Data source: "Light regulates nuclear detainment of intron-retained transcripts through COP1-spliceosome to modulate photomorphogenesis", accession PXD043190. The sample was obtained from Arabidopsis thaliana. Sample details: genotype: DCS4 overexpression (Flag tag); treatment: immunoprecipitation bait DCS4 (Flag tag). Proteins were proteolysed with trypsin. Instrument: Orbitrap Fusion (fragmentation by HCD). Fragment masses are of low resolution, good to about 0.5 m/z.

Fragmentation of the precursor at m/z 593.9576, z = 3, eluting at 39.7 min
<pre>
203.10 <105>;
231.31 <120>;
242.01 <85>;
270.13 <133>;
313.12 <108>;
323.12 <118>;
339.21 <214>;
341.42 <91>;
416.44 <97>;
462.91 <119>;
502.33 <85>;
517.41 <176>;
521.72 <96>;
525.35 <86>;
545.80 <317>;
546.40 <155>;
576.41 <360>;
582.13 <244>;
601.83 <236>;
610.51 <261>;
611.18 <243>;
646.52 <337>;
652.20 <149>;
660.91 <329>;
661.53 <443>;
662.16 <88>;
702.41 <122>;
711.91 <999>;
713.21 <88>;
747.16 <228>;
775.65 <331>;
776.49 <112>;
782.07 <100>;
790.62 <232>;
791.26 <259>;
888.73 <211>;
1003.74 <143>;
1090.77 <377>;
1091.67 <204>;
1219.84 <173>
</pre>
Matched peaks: 1090.77 -> y9+; 646.52 -> y5+; 775.65 -> y6+; 660.91 -> y11++; 545.80 -> y9++; 610.51 -> y10++; 790.62 -> y14++; 747.16 -> y13++; 888.73 -> y7+; 1091.67 -> y9+ M+1; 517.41 -> y4+; 1219.84 -> y10+; 652.20 -> y11-H2O++; 1003.74 -> y8+; 776.49 -> y6+ M+1; 416.44 -> y3+; 502.33 -> y8++
Best candidate: EASATTESDIEETLKR (confident)
Modified residues: none
Monoisotopic mass: 1778.8534 Da
Explained intensity: 45%
Cleavages seen: 11 of 15
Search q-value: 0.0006
Termini: one end was not made by the enzyme
Stretches of unproven order: E1-A2, A4-T5, L14-R16